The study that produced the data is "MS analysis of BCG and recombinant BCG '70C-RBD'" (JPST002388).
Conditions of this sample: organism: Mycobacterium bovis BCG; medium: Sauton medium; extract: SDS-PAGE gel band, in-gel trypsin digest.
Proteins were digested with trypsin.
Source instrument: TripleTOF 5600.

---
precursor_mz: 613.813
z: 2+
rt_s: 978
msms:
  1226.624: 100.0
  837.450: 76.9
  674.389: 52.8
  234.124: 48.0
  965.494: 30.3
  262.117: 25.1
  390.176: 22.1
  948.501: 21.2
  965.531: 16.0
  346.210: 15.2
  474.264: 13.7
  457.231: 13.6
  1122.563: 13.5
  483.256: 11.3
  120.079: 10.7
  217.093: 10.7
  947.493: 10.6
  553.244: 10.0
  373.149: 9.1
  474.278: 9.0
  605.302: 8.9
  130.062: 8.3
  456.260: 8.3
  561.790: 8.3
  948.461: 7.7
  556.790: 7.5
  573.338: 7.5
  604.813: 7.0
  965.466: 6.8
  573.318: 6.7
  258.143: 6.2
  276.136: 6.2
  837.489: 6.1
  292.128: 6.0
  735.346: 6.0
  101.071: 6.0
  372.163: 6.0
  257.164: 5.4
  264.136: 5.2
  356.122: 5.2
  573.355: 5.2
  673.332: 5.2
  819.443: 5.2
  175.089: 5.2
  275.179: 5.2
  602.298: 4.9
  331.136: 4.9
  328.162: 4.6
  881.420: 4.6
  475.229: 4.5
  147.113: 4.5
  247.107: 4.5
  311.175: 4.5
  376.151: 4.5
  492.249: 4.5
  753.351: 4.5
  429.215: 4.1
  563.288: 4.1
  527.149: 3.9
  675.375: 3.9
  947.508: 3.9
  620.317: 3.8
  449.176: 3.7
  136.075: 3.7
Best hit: NFQYTVQAQK
Assignment confidence: almost certain, 99%
Modifications: none; Formula: C55H83N15O17; Monoisotopic mass: 1225.6091 Da; Bond coverage: 8 of 9; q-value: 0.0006
Fragment annotation: 1226.624: p, 837.450: y7, 674.389: y6, 234.124: a2, 965.494: y8, 262.117: b2, 390.176: b3, 346.210: y3, 474.264: y4, 483.256: y8++, 120.079: immonium F, 947.493: y8-H2O, 553.244: b4, 373.149: b3-NH3, 605.302: p-NH3++, 456.260: y4-H2O, 948.461: y8-NH3, 556.790: y9++, 573.338: y5, 604.813: p-H2O++, 258.143: y2-NH3, 276.136: FQ internal, 292.128: QY internal, 735.346: b6-H2O, 101.071: immonium Q, 372.163: b3-H2O, 264.136: QY-CO internal, 819.443: y7-H2O, 328.162: QAQ internal, 881.420: b7, 147.113: y1, 492.249: QYTV internal, 753.351: b6, 136.075: immonium Y